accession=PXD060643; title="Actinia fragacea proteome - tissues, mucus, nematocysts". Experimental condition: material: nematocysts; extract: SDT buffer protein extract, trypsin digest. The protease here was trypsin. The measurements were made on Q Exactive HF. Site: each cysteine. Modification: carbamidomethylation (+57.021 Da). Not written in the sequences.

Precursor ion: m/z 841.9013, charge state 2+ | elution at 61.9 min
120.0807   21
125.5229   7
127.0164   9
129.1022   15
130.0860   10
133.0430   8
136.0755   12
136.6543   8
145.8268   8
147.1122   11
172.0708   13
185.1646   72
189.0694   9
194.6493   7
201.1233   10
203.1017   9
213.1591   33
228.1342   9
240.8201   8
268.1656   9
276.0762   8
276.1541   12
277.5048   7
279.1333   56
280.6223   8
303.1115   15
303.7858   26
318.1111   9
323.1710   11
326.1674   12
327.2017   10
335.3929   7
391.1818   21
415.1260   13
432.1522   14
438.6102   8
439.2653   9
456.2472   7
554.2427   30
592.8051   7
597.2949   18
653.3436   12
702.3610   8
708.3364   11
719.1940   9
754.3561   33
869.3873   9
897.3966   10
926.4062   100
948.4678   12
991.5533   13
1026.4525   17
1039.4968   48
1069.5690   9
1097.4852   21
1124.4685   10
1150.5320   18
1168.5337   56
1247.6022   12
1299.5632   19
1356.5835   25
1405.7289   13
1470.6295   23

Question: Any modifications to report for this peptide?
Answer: None.

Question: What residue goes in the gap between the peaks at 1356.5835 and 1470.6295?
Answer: The separation is 114.0460, consistent with asparagine (N) at residue mass 114.0429.

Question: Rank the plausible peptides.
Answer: VLNGMEIGDSLYDEK [99%]

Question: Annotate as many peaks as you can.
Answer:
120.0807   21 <n/a>
125.5229   7 <n/a>
127.0164   9 <n/a>
129.1022   15 <y1-H2O+>
130.0860   10 <y1-NH3+>
133.0430   8 <n/a>
136.0755   12 <immonium Y>
136.6543   8 <n/a>
145.8268   8 <n/a>
147.1122   11 <y1+>
172.0708   13 <int NG>
185.1646   72 <a2+>
189.0694   9 <int GM>
194.6493   7 <n/a>
201.1233   10 <int SL>
203.1017   9 <n/a>
213.1591   33 <b2+>
228.1342   9 <int LN>
240.8201   8 <n/a>
268.1656   9 <n/a>
276.0762   8 <n/a>
276.1541   12 <y2+>
277.5048   7 <n/a>
279.1333   56 <n/a>
280.6223   8 <n/a>
303.1115   15 <int NGM>
303.7858   26 <n/a>
318.1111   9 <int GME>
323.1710   11 <n/a>
326.1674   12 <n/a>
327.2017   10 <b3+>
335.3929   7 <n/a>
391.1818   21 <y3+>
415.1260   13 <n/a>
432.1522   14 <int NGME>
438.6102   8 <n/a>
439.2653   9 <n/a>
456.2472   7 <n/a>
554.2427   30 <y4+>
592.8051   7 <n/a>
597.2949   18 <n/a>
653.3436   12 <n/a>
702.3610   8 <n/a>
708.3364   11 <n/a>
719.1940   9 <n/a>
754.3561   33 <y6+>
869.3873   9 <y7+>
897.3966   10 <n/a>
926.4062   100 <y8+>
948.4678   12 <n/a>
991.5533   13 <n/a>
1026.4525   17 <n/a>
1039.4968   48 <y9+>
1069.5690   9 <n/a>
1097.4852   21 <n/a>
1124.4685   10 <n/a>
1150.5320   18 <y10-H2O+>
1168.5337   56 <y10+>
1247.6022   12 <n/a>
1299.5632   19 <y11+>
1356.5835   25 <y12+>
1405.7289   13 <n/a>
1470.6295   23 <y13+>

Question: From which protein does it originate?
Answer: Phosphoglycerate kinase (LOC116299999, A0A6P8IBD6, Actinia tenebrosa), residues 245 to 259.